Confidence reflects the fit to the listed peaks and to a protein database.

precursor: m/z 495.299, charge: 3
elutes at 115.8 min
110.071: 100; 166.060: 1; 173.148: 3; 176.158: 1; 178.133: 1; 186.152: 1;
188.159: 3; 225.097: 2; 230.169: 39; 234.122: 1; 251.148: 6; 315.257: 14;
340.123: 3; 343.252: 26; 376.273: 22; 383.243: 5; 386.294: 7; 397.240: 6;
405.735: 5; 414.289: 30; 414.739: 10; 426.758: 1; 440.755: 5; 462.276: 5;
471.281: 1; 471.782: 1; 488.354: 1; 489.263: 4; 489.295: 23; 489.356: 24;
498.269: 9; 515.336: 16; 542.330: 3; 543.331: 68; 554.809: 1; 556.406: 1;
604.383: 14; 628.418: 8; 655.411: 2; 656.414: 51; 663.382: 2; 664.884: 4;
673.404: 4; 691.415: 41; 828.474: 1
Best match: [+229.1629]-LAELHSDLK[+229.1629]
P(correct): 99%
Modifications: a TMT 6/10/11-plex tag on the N-terminus and a TMT 6/10/11-plex tag on K9 | Chemical formula: C61[13C]8H116N14[15N]2O19 | Matched intensity: 95% | Bonds covered: 8 of 8 | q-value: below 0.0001 | Order taken from the database: none
Annotated peaks:
376.273,y1
489.356,y2
604.383,y3
691.415,y4
828.474,y5
414.739,y5 2+
471.281,y6 2+
343.252,b1
414.289,b2
543.331,b3
656.414,b4
397.240,b5 2+
440.755,b6 2+
498.269,b7 2+
554.809,b8 2+
673.404,y4-H2O
405.735,y5-H2O 2+
462.276,y6-H2O 2+
489.263,b7-H2O 2+
315.257,a1
386.294,a2
515.336,a3
628.418,a4
489.295,prec-H2O 3+
225.097,int. HS
251.148,int. LH
340.123,int. HSD
110.071,Imm-H
230.169,whole tag

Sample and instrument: Species in the dataset: Mus musculus and Rattus norvegicus. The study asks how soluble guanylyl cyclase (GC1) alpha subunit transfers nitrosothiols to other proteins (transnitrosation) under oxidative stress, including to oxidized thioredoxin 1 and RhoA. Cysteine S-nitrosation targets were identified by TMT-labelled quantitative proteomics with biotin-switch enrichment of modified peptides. Protein cleavage by trypsin. Which instrument? Q Exactive HF.